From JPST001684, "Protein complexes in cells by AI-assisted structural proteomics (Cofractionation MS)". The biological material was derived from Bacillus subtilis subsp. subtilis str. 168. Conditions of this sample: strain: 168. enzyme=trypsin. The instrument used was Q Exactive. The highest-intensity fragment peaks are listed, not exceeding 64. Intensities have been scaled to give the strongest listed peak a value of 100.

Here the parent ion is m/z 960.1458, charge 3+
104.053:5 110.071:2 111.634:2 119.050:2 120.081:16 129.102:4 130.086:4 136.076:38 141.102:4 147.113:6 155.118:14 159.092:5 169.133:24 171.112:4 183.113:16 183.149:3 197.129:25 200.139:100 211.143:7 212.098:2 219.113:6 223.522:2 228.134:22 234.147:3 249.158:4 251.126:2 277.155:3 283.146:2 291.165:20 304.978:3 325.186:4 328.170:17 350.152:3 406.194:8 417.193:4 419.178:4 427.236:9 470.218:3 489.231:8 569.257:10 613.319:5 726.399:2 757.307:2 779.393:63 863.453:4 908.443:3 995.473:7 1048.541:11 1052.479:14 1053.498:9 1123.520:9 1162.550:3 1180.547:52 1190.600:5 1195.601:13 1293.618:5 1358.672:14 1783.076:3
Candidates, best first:
1. NLPVMVWIHGGAFYLGAGSEPLYDGSK [0.99]
Calculated monoisotopic mass: 2877.4160 Da; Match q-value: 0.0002; Taxon: Bacillus subtilis
Marked peaks:
immonium M: 104.053
immonium H: 110.071
immonium F: 120.081
y1-H2O: 129.102
y1-NH3: 130.086
immonium Y: 136.076
y1: 147.113
immonium W: 159.092
internal-PV-CO: 169.133
internal-LG: 171.112
internal-LP-CO: 183.149
internal-PV: 197.129
a2: 200.139
internal-LP: 211.143
internal-AF: 219.113
b2: 228.134
y2: 234.147
internal-YL-CO: 249.158
internal-YL: 277.155
y3: 291.165
b3: 325.186
internal-PVM: 328.170
y4: 406.194
internal-MVW: 417.193
internal-PVMV: 427.236
y9-H2O^2: 489.231
y5: 569.257
internal-PVMVW: 613.319
internal-PVMVWI: 726.399
y7: 779.393
y8: 908.443
y9: 995.473
y10: 1052.479
y11: 1123.520
y22^2: 1162.550
y12: 1180.547
y13: 1293.618